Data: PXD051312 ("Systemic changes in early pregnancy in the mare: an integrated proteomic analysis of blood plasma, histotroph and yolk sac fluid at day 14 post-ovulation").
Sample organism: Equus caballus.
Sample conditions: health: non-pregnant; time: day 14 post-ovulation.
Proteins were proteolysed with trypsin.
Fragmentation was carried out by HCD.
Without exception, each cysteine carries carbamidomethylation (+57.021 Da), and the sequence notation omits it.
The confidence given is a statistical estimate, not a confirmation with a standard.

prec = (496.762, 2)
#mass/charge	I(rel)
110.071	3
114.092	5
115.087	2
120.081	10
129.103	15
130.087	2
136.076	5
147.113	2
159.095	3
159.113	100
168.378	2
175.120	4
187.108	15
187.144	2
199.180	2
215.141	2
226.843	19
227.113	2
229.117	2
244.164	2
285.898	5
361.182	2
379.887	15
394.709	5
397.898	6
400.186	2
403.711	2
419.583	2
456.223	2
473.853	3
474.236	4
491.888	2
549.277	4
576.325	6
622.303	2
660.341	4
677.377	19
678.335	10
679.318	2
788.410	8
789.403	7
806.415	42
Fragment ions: 147.11 y1, 576.33 y4, 677.38 y5, 806.42 y6, 403.71 y6^2+, 187.11 b2, 660.34 b6, 129.10 y1-18, 130.09 y1-17, 788.41 y6-18, 394.71 y6-18^2+, 159.11 a2, 229.12 internal-VE, 159.10 imm(W)
Call: SVETSRWK
Chance of being right: 0.99
Formula: C43H69N13O14 | Explained intensity: 64% | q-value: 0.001 | Species: Equus caballus | Observed mass: 991.509 Da | Order taken from the database: S1-V2, S5-R6